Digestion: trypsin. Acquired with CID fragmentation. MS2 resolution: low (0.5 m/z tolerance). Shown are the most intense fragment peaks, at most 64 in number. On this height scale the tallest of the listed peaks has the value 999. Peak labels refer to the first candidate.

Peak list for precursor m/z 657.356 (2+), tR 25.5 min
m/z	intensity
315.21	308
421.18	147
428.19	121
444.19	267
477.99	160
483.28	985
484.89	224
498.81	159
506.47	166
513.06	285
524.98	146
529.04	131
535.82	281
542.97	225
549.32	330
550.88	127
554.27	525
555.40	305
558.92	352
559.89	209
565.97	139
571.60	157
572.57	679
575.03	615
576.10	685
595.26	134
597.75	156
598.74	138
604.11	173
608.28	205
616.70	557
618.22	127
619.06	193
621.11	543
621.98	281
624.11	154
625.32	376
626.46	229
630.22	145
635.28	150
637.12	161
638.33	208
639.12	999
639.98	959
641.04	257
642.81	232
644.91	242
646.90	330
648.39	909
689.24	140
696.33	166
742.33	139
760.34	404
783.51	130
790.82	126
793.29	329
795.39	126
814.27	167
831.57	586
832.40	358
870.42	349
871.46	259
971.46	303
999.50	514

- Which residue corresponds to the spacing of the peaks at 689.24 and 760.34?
  A gap of 71.10 fits alanine (A), residue mass 71.04.

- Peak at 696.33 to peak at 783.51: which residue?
  The separation is 87.18, consistent with serine (S) at residue mass 87.03.

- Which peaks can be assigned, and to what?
  * 315.21 = y3
* 444.19 = b5
* 483.28 = y5
* 535.82 = y12^2+
* 554.27 = y6
* 608.28 = y7-NH3
* 618.22 = b7
* 625.32 = y7
* 648.39 = p-H2O^2+
* 689.24 = b8
* 696.33 = y8
* 742.33 = b9-H2O
* 760.34 = b9
* 783.51 = y9
* 870.42 = y10
* 971.46 = y11
* 999.50 = b12

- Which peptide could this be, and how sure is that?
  {"SGVVTSSAAAPAPAK": "secure"}

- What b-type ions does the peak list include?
  b5, b7, b8, b9 and b12.

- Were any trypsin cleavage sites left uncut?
  No site was missed.

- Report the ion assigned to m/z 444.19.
  The peak at m/z 444.19 is b5: the first 5 residues (SGVVT), charge 1+.

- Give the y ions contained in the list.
  y3, y5, y6, y7, y8, y9, y10, y11 and y12.